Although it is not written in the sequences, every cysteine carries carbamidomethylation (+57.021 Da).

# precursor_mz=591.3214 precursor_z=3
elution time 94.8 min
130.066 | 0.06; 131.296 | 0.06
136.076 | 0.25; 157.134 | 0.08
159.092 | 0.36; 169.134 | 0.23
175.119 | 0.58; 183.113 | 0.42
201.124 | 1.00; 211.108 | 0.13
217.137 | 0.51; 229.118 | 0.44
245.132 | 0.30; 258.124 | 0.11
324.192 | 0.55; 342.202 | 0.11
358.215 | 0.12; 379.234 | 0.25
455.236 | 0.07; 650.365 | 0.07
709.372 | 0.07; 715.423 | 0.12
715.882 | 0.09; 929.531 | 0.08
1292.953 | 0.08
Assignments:
y1 +R	175.119
y6	715.423
y6++	358.215
y11++	650.365
y12++ +M	715.882
b2 +EV	229.118
b3 +L	342.202
b2-H2O	211.108
b3-H2O	324.192
b4-H2O	455.236
a2	201.124
internal LM-CO	217.137
internal LM	245.132
internal AW	258.124
Imm-W	159.092
Top candidate: EVLMLAWVDAEALRR
ID confidence: high, 90%
Formula: C79H130N22O22S
Mass error: -1.5 ppm
Explained intensity: 74%
Bond coverage: 5 of 14
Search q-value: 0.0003
From protein: Phosphoribosyl-AMP cyclohydrolase (hisI, A0AAJ5VE94)
Protein positions: 37-51
Precursor neutral mass: 1770.942 Da

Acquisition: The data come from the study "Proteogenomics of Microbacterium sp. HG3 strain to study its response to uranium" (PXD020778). Species: Microbacterium sp. The sample: strain: HG3. The protein sample was treated with trypsin for digestion. Acquired on Q Exactive HF.